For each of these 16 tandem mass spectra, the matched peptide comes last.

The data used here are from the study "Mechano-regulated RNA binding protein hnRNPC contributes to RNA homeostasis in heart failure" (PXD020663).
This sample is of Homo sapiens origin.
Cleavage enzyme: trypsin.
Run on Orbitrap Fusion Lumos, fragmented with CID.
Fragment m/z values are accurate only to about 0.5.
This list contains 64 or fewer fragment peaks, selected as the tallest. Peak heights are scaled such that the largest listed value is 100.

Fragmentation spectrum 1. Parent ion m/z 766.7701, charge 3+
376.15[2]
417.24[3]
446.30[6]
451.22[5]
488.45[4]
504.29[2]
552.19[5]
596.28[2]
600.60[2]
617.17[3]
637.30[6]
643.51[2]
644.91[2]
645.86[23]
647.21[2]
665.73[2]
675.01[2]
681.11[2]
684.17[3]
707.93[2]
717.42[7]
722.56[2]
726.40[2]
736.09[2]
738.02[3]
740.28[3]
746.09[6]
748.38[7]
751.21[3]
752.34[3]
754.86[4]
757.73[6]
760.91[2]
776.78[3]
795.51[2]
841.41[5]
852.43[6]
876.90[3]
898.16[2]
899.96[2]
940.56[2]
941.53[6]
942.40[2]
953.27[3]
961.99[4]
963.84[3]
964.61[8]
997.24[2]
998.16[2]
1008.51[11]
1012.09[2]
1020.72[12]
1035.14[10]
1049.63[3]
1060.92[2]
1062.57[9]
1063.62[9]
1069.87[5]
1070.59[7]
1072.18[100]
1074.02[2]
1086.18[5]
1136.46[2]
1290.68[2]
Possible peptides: {"[TMTpro]-AQLEFN[Deamidated]QIK[TMTpro]AEIER": "98%"}
Formula: C90[13C]14H170N22[15N]4O31
Calculated mass: 2297.2876 Da
Precursor mass error: +0.4 ppm
Cleavages seen: 6 of 13
Precursor neutral mass: 2297.288 Da
Order taken from the database: L3-N6, Q7-I8, K9-E11, I12-E13
Assignments:
mz,ion
417.24,y3+
1049.63,y6+
1290.68,y8+
645.86,y8++
961.99,y13++
504.29,b2+
1008.51,b6+
941.53,b11++
1062.57,b13++

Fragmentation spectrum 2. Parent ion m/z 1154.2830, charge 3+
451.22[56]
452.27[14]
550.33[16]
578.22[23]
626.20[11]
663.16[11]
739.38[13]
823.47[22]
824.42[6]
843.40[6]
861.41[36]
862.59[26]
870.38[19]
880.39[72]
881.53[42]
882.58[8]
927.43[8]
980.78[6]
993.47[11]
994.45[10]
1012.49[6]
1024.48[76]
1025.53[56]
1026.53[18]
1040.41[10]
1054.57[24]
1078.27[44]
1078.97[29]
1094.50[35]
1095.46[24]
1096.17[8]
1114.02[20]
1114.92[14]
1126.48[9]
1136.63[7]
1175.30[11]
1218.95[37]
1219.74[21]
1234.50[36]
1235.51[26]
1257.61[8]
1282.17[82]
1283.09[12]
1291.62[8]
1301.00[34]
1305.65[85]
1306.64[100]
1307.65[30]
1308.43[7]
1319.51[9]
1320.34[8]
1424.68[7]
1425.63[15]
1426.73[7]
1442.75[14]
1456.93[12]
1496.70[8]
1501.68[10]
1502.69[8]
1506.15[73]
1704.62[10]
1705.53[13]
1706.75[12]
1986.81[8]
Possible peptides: {"[TMTpro]-TTAPSVYPLAPVC[Carbamidomethyl]GDTTGSSVTLGC[Carbamidomethyl]LVK[TMTpro] isolated at M+1": "99%"}
Formula: C139[13C]14H253N33[15N]4O48S2
Calculated mass: 3458.8286 Da
Cleavages seen: 13 of 27
Precursor neutral mass: 3459.827 Da (M+1 peak)
Order taken from the database: T1-A3, P4-V6, P8-L9, P11-V12, C13-T17, G18-V21, C25-L26
Assignments:
mz,ion
451.22,y1+
550.33,y2+
823.47,y4+
880.39,y5+
993.47,y6+
1094.50,y7+
1424.68,y11+
1078.27,y18++
1114.02,y19++
1218.95,y21++
578.22,b3+
861.41,b6+
1024.48,b7+
1305.65,b10+
1501.68,b12+
1319.51,b24++
843.40,b6-H2O+
1234.50,b22++ or b9+
452.27,y1+ isotope
824.42,y4+ isotope
862.59,b6+ isotope
881.53,y5+ isotope
1025.53,b7+ isotope
1095.46,y7+ isotope
1502.69,b12+ isotope

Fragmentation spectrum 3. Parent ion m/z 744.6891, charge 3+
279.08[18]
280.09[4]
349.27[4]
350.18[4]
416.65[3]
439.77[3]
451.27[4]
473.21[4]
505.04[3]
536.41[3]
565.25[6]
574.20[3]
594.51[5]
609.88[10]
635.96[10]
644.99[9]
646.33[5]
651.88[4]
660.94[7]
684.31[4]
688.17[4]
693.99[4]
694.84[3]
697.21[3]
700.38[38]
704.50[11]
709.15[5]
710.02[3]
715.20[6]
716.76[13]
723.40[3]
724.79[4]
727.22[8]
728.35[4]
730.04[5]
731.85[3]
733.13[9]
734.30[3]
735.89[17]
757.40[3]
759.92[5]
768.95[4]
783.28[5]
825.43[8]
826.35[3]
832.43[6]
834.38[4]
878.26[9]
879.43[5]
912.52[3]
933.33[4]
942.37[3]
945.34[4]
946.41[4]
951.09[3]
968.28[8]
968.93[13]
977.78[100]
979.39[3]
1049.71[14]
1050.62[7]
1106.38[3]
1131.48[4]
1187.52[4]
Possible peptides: {"[TMTpro]-EAEVVLC[Carbamidomethyl]GGTESMSQAPY": "90%"}
Formula: C88[13C]7H151N21[15N]2O34S2
Calculated mass: 2231.0411 Da
Precursor mass error: +2.0 ppm
Cleavages seen: 7 of 17
Precursor neutral mass: 2231.045 Da
Order taken from the database: E1-V5, L6-T10, Q15-A16, P17-Y18
Assignments:
mz,ion
279.08,y2+
565.25,y5+
783.28,y7+
832.43,b5+
660.94,b10++
768.95,b12++
834.38,b13++
878.26,b14++
977.78,b16++
825.43,b13-H2O++
968.28,b16-H2O++
716.76,b11-H2O++ or b11-NH3++

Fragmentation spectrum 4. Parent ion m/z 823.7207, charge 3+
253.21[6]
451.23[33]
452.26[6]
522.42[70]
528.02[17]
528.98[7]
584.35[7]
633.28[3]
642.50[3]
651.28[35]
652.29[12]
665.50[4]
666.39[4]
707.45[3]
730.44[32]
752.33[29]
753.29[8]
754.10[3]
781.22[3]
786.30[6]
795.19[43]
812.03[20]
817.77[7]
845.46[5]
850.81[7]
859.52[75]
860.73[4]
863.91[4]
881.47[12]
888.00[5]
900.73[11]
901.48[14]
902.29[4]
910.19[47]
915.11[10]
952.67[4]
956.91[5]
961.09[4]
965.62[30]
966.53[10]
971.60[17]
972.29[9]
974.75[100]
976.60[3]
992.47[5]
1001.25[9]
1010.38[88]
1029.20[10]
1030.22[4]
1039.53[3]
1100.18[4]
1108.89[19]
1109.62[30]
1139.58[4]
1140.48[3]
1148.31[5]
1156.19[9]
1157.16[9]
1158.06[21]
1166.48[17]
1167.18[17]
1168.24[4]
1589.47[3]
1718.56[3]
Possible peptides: {"HDC[Carbamidomethyl]DLLREQYEEETEAK[TMTpro]": "99%"}
Formula: C97[13C]7H162N26[15N]2O39S
Calculated mass: 2468.1450 Da
Precursor mass error: -1.9 ppm
Cleavages seen: 14 of 16
Precursor neutral mass: 2468.140 Da
Order taken from the database: L6-E8
Assignments:
mz,ion
451.23,y1+
522.42,y2+
651.28,y3+
752.33,y4+
881.47,y5+
1010.38,y6+
1139.58,y7+
915.11,y12++
971.60,y13++
1029.20,y14++
1108.89,y15++
1166.48,y16++
528.02,b4+
1039.53,b8+
584.35,b9++
730.44,b11++
795.19,b12++
859.52,b13++
974.75,b15++
633.28,y3-H2O+
992.47,y6-H2O+
900.73,b14-H2O++
910.19,b14++ or b7+
965.62,b15-H2O++ or b15-NH3++
1001.25,b16-H2O++ or b16-NH3++
817.77,p-H2O+++
452.26,y1+ isotope
528.98,b4+ isotope
652.29,y3+ isotope
753.29,y4+ isotope
1140.48,y7+ isotope

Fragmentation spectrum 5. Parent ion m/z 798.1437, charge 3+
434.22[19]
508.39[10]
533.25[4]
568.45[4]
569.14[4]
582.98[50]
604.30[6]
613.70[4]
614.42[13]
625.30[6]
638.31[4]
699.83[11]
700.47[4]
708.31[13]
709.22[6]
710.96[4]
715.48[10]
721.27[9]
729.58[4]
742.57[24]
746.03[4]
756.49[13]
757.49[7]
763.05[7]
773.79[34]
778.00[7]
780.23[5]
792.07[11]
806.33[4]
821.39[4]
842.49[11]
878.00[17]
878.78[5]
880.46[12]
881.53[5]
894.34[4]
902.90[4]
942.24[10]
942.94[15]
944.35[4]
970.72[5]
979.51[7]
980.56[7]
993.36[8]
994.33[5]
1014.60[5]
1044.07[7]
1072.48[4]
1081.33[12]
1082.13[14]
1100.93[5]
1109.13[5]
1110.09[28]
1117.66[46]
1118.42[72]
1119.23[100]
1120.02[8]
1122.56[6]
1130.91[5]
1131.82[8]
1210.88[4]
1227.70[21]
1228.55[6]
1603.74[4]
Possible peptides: {"[TMTpro]-EVAGAK[TMTpro]PHITAAEGK[TMTpro] isolated at M+1": "99%"}
Formula: C88[13C]21H182N22[15N]6O30
Calculated mass: 2390.4103 Da
Cleavages seen: 9 of 14
Precursor neutral mass: 2391.409 Da (M+1 peak)
Order taken from the database: G4-K6, P7-H8, T10-A11, G14-K15
Assignments:
mz,ion
508.39,y2+
708.31,y4+
880.46,y6+
993.36,y7+
1227.70,y9+
614.42,y9++
979.51,y14++
434.22,b1+
533.25,b2+
604.30,b3+
582.98,b6++
699.83,b8++
756.49,b9++
842.49,b11++
878.00,b12++
942.94,b13++
792.07,p-H2O+++
709.22,y4+ isotope
881.53,y6+ isotope
994.33,y7+ isotope
1228.55,y9+ isotope

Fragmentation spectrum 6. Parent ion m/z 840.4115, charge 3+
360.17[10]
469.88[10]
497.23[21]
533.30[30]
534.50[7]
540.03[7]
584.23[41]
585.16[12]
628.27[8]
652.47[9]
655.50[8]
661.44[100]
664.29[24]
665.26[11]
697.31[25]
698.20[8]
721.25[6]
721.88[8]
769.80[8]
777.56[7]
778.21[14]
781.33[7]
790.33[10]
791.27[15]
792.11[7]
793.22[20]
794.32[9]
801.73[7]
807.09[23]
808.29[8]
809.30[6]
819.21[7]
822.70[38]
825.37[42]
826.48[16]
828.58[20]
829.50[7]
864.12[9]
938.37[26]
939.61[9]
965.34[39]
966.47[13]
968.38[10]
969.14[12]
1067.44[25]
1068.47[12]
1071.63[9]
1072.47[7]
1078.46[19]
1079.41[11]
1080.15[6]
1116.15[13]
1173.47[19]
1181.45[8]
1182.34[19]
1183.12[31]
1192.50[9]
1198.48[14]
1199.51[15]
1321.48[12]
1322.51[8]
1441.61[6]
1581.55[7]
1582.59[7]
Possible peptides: {"[TMTpro]-K[Succinyl]MEGDLNEMEIQLSHANR": "90%"}
Formula: C98[13C]7H172N28[15N]2O37S2
Calculated mass: 2518.2117 Da
Precursor mass error: +0.4 ppm
Cleavages seen: 15 of 17
Precursor neutral mass: 2518.213 Da
Order taken from the database: M2-E3, G4-D5
Assignments:
mz,ion
360.17,y3+
497.23,y4+
584.23,y5+
697.31,y6+
825.37,y7+
938.37,y8+
469.88,y8++
1067.44,y9+
1198.48,y10+
1441.61,y12+
721.25,y12++
778.21,y13++
864.12,y15++
533.30,b1+
793.22,b3+
965.34,b5+
1078.46,b6+
1192.50,b7+
1321.48,b8+
661.44,b8++
1581.55,b10+
791.27,b10++
968.38,b13++
1116.15,b16++
1173.47,b17++
1181.45,y10-NH3+
1071.63,b15-H2O++
664.29,b2+ or y11++
534.50,b1+ isotope
585.16,y5+ isotope
698.20,y6+ isotope
794.32,b3+ isotope
826.48,y7+ isotope
966.47,b5+ isotope
1068.47,y9+ isotope
1079.41,b6+ isotope
1322.51,b8+ isotope
1582.59,b10+ isotope

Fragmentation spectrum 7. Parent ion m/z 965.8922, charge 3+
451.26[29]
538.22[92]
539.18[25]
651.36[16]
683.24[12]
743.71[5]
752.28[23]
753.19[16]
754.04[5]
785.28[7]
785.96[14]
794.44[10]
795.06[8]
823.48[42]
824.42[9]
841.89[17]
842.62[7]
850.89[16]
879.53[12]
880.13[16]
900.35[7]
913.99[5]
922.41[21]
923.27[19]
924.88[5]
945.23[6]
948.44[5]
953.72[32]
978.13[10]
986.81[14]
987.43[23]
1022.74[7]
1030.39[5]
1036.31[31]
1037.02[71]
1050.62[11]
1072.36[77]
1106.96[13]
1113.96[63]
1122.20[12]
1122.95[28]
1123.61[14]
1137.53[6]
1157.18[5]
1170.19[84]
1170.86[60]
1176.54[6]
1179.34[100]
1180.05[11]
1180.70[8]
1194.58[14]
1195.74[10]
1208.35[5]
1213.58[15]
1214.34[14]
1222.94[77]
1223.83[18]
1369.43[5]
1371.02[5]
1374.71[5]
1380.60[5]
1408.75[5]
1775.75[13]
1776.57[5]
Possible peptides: {"[TMTpro]-SGPHPPATPQVLTIGSQVATLSK[TMTpro] isolated at M+1": "99%"}
Formula: C117[13C]14H218N30[15N]4O38
Calculated mass: 2893.6522 Da
Cleavages seen: 13 of 22
Precursor neutral mass: 2894.655 Da (M+1 peak)
Order taken from the database: S1-H4, P5-A7, T8-L12
Assignments:
mz,ion
451.26,y1+
538.22,y2+
651.36,y3+
823.48,y5+
922.41,y6+
1050.62,y7+
1137.53,y8+
1194.58,y9+
1408.75,y11+
1106.96,y19++
683.24,b4+
948.44,b7+
743.71,b12++
794.44,b13++
850.89,b14++
879.53,b15++
987.43,b17++
1037.02,b18++
1072.36,b19++
1122.95,b20++
1179.34,b21++
1222.94,b22++
1176.54,y9-H2O+
785.28,b13-H2O++
841.89,b14-H2O++
913.99,b16-H2O++
978.13,b17-H2O++
1170.19,b21-H2O++
1213.58,b22-H2O++
539.18,y2+ isotope
824.42,y5+ isotope
1195.74,y9+ isotope

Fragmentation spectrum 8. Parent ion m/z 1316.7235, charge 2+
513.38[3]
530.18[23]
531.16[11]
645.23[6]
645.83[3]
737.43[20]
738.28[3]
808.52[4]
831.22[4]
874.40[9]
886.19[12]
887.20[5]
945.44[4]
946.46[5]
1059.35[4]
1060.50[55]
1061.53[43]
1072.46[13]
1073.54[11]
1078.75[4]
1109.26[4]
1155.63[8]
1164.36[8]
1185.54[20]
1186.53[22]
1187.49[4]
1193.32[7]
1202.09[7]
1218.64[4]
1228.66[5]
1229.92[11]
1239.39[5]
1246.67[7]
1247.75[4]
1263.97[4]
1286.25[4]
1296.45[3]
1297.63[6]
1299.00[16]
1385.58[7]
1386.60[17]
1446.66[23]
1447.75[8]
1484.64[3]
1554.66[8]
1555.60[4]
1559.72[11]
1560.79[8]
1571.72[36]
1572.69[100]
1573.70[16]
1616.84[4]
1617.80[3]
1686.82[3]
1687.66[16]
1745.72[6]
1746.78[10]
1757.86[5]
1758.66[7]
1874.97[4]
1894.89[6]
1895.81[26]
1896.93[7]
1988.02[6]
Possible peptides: {"[TMTpro]-K[TMTpro]HADSVAELGEQIDNLQR isolated at M+1": "98%"}
Formula: C100[13C]14H189N29[15N]4O37
Calculated mass: 2630.4273 Da
Cleavages seen: 12 of 17
Precursor neutral mass: 2631.432 Da (M+1 peak)
Order taken from the database: A7-E8, Q12-I13, N15-R18
Assignments:
mz,ion
530.18,y4+
645.23,y5+
886.19,y7+
1072.46,y9+
1185.54,y10+
1385.58,y12+
1484.64,y13+
1571.72,y14+
1686.82,y15+
1757.86,y16+
1894.89,y17+
737.43,b1+
874.40,b2+
945.44,b3+
1060.50,b4+
1246.67,b6+
1446.66,b8+
1559.72,b9+
1616.84,b10+
1745.72,b11+
1296.45,y11-H2O+
1297.63,y11-NH3+
1554.66,y14-NH3+
1228.66,b6-H2O+
1218.64,a6+
738.28,b1+ isotope
887.20,y7+ isotope
1061.53,b4+ isotope
1073.54,y9+ isotope
1247.75,b6+ isotope
1447.75,b8+ isotope
1555.60,y14-NH3+ isotope
1560.79,b9+ isotope
1617.80,b10+ isotope

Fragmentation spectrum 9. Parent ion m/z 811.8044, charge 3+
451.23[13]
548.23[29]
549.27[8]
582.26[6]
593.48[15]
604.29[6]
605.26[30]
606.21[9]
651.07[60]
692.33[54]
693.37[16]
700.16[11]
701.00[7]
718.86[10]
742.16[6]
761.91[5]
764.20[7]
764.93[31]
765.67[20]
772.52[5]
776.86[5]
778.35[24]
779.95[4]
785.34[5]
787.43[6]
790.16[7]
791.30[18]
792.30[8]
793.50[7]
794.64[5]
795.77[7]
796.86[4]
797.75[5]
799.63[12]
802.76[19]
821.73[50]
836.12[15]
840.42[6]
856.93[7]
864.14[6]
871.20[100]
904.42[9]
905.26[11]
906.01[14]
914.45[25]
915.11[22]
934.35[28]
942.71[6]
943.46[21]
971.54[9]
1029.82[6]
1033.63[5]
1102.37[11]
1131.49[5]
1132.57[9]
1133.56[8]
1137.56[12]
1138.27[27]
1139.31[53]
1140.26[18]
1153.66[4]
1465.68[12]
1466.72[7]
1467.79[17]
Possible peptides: {"[TMTpro]-WFK[TMTpro]DDVELVSGPK[TMTpro] isolated at M+1": "99%"}
Formula: C95[13C]21H181N19[15N]6O30
Calculated mass: 2431.3933 Da
Cleavages seen: 10 of 12
Precursor neutral mass: 2432.391 Da (M+1 peak)
Order taken from the database: F2-D4
Assignments:
mz,ion
451.23,y1+
548.23,y2+
605.26,y3+
692.33,y4+
791.30,y5+
904.42,y6+
1033.63,y7+
1132.57,y8+
971.54,y12++
593.48,b4++
651.07,b5++
700.16,b6++
764.93,b7++
821.73,b8++
871.20,b9++
914.45,b10++
943.46,b11++
934.35,b11-NH3++ or b11-H2O++
549.27,y2+ isotope
606.21,y3+ isotope
693.37,y4+ isotope
792.30,y5+ isotope

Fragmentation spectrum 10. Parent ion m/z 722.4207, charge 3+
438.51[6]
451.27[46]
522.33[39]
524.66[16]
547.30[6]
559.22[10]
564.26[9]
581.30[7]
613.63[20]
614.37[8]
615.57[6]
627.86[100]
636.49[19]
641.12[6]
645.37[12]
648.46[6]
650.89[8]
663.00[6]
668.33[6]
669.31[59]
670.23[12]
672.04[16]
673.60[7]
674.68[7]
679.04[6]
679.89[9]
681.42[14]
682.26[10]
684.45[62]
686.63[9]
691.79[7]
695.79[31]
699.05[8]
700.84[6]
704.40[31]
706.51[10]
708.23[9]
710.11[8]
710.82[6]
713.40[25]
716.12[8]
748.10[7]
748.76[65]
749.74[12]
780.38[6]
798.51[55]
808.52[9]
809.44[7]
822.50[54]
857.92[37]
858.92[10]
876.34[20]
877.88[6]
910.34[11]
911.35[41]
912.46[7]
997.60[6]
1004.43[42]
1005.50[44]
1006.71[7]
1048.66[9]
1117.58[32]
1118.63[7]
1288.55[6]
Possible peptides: {"[TMTpro]-LETIDQLHLEFAK[TMTpro]": "99%"}
Formula: C87[13C]14H163N19[15N]4O28
Calculated mass: 2164.2389 Da
Precursor mass error: +0.6 ppm
Cleavages seen: 10 of 12
Precursor neutral mass: 2164.240 Da
Order taken from the database: L1-E2, I4-D5
Assignments:
mz,ion
451.27,y1+
522.33,y2+
669.31,y3+
798.51,y4+
911.35,y5+
1048.66,y6+
524.66,y6++
581.30,y7++
645.37,y8++
547.30,b2+
648.46,b3+
876.34,b5+
1004.43,b6+
1117.58,b7+
559.22,b7++
627.86,b8++
684.45,b9++
748.76,b10++
822.50,b11++
857.92,b12++
780.38,y4-H2O+
636.49,y8-H2O++
670.23,y3+ isotope
912.46,y5+ isotope
1118.63,b7+ isotope

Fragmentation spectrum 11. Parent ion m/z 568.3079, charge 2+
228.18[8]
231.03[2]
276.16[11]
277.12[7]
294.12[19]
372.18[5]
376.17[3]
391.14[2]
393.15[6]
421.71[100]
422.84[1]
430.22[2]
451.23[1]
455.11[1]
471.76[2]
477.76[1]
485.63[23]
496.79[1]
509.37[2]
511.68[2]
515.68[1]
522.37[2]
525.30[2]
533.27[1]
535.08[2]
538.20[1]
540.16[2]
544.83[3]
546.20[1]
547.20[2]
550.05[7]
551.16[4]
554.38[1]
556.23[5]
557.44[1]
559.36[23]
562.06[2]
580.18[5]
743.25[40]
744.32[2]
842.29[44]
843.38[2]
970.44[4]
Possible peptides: {"[TMTpro]-GFAYVQF": "99%"}
Formula: C50[13C]7H79N9[15N]2O13
Calculated mass: 1134.6034 Da
Precursor mass error: -1.9 ppm
Cleavages seen: 4 of 6
Precursor neutral mass: 1134.601 Da
Order taken from the database: G1-A3
Assignments:
mz,ion
294.12,y2+
393.15,y3+
556.23,y4+
580.18,b3+
743.25,b4+
842.29,b5+
970.44,b6+
276.16,y2-H2O+
376.17,y3-NH3+
562.06,b3-H2O+
559.36,p-H2O++
744.32,b4+ isotope
843.38,b5+ isotope

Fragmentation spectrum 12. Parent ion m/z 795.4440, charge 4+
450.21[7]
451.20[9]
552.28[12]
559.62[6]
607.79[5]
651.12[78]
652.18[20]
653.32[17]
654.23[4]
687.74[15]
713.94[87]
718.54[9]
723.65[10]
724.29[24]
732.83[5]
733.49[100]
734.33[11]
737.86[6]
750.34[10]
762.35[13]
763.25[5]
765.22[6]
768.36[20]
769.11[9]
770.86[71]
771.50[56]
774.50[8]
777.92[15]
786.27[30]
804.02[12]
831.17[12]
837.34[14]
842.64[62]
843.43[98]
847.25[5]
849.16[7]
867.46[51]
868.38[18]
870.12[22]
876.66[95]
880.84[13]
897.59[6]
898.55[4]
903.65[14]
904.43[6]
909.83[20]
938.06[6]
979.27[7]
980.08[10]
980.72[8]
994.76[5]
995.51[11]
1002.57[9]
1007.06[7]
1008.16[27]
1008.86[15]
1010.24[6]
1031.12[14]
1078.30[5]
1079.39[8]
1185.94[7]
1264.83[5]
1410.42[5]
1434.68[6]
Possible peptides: {"[TMTpro]-AC[Carbamidomethyl]DPVFK[TMTpro]PGPPTNAHIVDTTK[TMTpro] isolated at M+1": "99%"}
Formula: C124[13C]21H232N30[15N]6O40S
Calculated mass: 3176.7474 Da
Cleavages seen: 12 of 20
Precursor neutral mass: 3177.747 Da (M+1 peak)
Order taken from the database: A1-D3, P4-V5, F6-K7, G9-N13
Assignments:
mz,ion
451.20,y1+
552.28,y2+
768.36,y4+
867.46,y5+
980.72,y6+
876.66,y14++
777.92,y16+++
843.43,y18+++
651.12,b3+
847.25,b5+
713.94,b7++
762.35,b8++
995.51,b13++
1031.12,b14++
733.49,b15+++
771.50,b16+++
842.64,b18+++
909.83,b20+++
750.34,y4-H2O+
652.18,b3+ isotope
868.38,y5+ isotope

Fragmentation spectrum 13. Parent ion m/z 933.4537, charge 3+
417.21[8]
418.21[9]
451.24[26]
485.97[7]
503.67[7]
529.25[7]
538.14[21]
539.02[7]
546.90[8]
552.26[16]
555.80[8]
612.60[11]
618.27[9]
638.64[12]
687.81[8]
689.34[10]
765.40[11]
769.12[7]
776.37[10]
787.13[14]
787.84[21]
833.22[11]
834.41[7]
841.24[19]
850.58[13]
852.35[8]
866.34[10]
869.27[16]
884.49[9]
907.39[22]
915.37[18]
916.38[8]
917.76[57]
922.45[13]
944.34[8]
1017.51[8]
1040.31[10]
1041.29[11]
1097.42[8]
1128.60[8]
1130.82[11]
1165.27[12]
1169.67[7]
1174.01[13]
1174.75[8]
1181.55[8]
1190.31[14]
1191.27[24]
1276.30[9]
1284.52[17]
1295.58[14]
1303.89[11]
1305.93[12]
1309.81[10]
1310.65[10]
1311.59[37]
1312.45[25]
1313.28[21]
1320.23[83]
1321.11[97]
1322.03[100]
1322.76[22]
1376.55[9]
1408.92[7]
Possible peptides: {"[TMTpro]-SC[Carbamidomethyl]TSESTAFVQAMMEGSHTK[TMTpro] isolated at M+1": "90%"}
Formula: C104[13C]14H191N27[15N]4O40S3
Calculated mass: 2796.3378 Da
Cleavages seen: 11 of 19
Precursor neutral mass: 2797.339 Da (M+1 peak)
Order taken from the database: S1-E5, S6-T7, F9-V10, M13-E15
Assignments:
mz,ion
451.24,y1+
552.26,y2+
689.34,y3+
776.37,y4+
417.21,y5++
1295.58,y9+
869.27,b5+
529.25,b7++
1128.60,b8+
687.81,b10++
787.84,b12++
1174.01,b19++

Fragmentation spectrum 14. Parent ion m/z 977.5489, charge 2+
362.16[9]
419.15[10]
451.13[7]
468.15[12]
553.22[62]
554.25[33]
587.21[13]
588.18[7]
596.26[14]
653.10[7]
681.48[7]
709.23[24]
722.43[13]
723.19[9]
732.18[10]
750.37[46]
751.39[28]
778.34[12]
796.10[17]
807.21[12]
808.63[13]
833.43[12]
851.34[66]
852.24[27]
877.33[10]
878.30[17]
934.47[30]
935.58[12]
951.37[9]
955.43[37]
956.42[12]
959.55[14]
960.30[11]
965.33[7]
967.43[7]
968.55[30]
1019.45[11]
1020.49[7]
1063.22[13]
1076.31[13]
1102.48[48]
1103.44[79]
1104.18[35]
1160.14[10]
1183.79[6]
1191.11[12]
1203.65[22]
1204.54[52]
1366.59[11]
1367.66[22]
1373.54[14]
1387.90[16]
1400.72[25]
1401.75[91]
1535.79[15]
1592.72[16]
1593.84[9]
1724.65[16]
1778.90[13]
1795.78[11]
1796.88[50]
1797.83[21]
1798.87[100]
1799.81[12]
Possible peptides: {"[TMTpro]-GGPAYTPAGPQVPPLAR isolated at M+1": "98%"}
Formula: C83[13C]7H142N22[15N]2O24
Calculated mass: 1952.0804 Da
Cleavages seen: 9 of 16
Precursor neutral mass: 1953.083 Da (M+1 peak)
Order taken from the database: P3-A4, P7-A8, P10-V12, P13-A16
Assignments:
mz,ion
553.22,y5+
877.33,y8+
934.47,y9+
1102.48,y11+
1203.65,y12+
1366.59,y13+
362.16,b1+
419.15,b2+
587.21,b4+
750.37,b5+
851.34,b6+
1019.45,b8+
1400.72,b12+
1778.90,b16+
732.18,b5-H2O+
833.43,b6-H2O+
722.43,a5+
751.39,b5+ isotope
852.24,b6+ isotope
935.58,y9+ isotope
1020.49,b8+ isotope

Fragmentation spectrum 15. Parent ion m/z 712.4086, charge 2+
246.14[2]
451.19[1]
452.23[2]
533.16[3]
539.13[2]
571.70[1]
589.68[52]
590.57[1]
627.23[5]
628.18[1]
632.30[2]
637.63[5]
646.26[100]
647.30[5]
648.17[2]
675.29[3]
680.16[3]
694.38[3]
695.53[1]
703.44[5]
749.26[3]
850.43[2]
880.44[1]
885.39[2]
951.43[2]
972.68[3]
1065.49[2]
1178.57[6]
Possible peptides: {"[TMTpro]-FSPLTTNLIN": "90%"}
Formula: C59[13C]7H107N13[15N]2O19
Calculated mass: 1422.8043 Da
Precursor mass error: -1.2 ppm
Cleavages seen: 7 of 9
Precursor neutral mass: 1422.803 Da
Order taken from the database: P3-L4, I9-N10
Assignments:
mz,ion
246.14,y2+
675.29,y6+
452.23,b1+
539.13,b2+
749.26,b4+
850.43,b5+
951.43,b6+
1065.49,b7+
1178.57,b8+
703.44,p-H2O++

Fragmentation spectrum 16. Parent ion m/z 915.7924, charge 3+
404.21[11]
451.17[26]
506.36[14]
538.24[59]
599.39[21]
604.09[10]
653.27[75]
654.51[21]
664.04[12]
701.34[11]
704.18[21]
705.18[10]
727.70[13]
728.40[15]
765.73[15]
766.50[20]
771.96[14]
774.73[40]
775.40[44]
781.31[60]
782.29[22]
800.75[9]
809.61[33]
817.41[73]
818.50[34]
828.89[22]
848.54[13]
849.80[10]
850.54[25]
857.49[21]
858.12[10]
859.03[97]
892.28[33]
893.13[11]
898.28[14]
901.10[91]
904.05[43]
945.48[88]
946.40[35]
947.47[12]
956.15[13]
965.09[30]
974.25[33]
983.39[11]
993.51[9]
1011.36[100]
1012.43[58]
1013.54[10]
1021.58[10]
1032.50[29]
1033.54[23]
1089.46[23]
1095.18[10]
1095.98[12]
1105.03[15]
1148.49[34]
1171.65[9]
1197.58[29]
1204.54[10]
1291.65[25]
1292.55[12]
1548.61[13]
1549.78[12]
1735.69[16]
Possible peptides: {"[TMTpro]-VDNALQSGN[Deamidated]SQESVTEQDSK[TMTpro]": "90%", "[TMTpro]-VDNALQSGNSQ[Deamidated]ESVTEQDSK[TMTpro]": "5%"}
The site of the modification is ambiguous.
Formula: C100[13C]14H187N27[15N]4O46
Calculated mass: 2744.3598 Da
Precursor mass error: -1.6 ppm
Cleavages seen: 14 of 19
Precursor neutral mass: 2744.355 Da
Order taken from the database: D2-A4, Q11-E12, S13-V14, T15-E16
Assignments for the leading candidate:
mz,ion
451.17,y1+
538.24,y2+
653.27,y3+
781.31,y4+
1011.36,y6+
506.36,y6++
1197.58,y8+
599.39,y8++
727.70,y10++
828.89,y12++
857.49,y13++
901.10,y14++
965.09,y15++
1021.58,y16++
1171.65,y19++
404.21,b1+
704.18,b4+
817.41,b5+
945.48,b6+
1032.50,b7+
1089.46,b8+
1204.54,b9+
1291.65,b10+
1548.61,b12+
774.73,b12++
983.39,b16++
1148.49,b19++
993.51,y6-H2O+
848.54,y13-H2O++
701.34,b11-H2O++
765.73,b12-H2O++
859.03,b14-H2O++
705.18,b4+ isotope
782.29,y4+ isotope
946.40,b6+ isotope
1012.43,y6+ isotope
1033.54,b7+ isotope
1292.55,b10+ isotope
1549.78,b12+ isotope